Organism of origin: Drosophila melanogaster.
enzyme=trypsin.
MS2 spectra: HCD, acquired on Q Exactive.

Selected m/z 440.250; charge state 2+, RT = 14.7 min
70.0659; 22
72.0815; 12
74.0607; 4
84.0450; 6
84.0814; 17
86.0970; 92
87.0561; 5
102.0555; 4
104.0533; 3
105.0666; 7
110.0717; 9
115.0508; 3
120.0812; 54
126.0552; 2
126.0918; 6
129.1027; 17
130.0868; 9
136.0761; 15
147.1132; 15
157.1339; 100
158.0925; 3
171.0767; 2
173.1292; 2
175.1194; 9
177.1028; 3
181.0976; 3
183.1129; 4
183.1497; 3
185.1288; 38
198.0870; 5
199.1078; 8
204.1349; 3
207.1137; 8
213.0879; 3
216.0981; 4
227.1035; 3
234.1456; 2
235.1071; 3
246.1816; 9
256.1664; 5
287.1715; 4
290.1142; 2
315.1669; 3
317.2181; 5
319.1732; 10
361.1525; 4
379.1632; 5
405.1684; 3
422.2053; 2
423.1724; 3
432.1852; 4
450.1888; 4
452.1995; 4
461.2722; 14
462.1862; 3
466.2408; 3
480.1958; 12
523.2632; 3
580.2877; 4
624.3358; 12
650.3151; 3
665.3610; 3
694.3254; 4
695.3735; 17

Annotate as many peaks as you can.
- y1 +K, 147.1132
- y2 +V, 246.1816
- y3 +A, 317.2181
- y5 +GS, 461.2722
- y6 +Y, 624.3358
- y7 +A, 695.3735
- b2 +AL, 185.1288
- b3 +A, 256.1664
- y1-H2O, 129.1027
- y1-NH3, 130.0868
- a2, 157.1339
- GSA-H2O internal, 198.0870
- AY-CO internal, 207.1137
- GSA internal, 216.0981
- AY internal, 235.1071
- GSAV internal, 315.1669
- AYGS internal, 379.1632
- imm. V, 72.0815
- imm. K-NH3, 84.0814
- imm. L/I, 86.0970
- imm. Y, 136.0761

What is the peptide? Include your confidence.
- ALAYGSAVK: 0.99

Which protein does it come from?
Apolipophorins (apolpp, Q9V496), residues 3014 to 3022; it is shared, with other genes numbering 1.